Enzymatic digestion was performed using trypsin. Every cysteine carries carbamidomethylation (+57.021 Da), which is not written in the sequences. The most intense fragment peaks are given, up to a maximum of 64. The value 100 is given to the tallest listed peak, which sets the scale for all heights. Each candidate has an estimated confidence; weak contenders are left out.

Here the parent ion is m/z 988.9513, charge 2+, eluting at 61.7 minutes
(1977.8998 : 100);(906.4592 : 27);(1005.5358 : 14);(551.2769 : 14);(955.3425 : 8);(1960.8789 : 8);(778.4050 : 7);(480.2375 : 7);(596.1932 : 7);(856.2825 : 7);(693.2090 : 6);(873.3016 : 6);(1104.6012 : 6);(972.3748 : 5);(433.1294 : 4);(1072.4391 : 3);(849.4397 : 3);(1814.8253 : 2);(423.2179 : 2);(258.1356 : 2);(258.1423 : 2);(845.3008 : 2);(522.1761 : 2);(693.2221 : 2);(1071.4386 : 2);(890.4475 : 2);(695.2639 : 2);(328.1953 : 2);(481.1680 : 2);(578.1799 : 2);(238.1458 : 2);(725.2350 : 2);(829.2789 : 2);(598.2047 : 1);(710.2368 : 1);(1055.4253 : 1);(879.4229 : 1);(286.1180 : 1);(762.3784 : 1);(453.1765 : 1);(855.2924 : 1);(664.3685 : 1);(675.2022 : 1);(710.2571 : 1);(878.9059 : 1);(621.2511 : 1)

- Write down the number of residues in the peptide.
  18 residues long.

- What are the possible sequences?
  YGMEDNYVVGANIAGFEK
Probability: 99%

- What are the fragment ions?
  {"y2-H2O": 258.1423, "y3": 423.2179, "a4": 453.1765, "y4": 480.2375, "b4": 481.1680, "int. EDNY": 522.1761, "y5": 551.2769, "b5-H2O": 578.1799, "b5": 596.1932, "y6": 664.3685, "b6-NH3": 693.2221, "b6": 710.2368, "y7": 778.4050, "a7": 845.3008, "y8": 849.4397, "b7-H2O": 855.2924, "b7-NH3": 856.2825, "b7": 873.3016, "y16^2+": 878.9059, "y9": 906.4592, "b8-NH3": 955.3425, "b8": 972.3748, "y10": 1005.5358, "b9": 1071.4386, "y11": 1104.6012}

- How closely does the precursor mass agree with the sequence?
  Taking 988.9566 as the calculated m/z, the error equals -5.3 ppm.

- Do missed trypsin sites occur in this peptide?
  No site was missed.

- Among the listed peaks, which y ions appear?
  y3, y4, y5, y6, y7, y8, y9, y10, y11 and y16.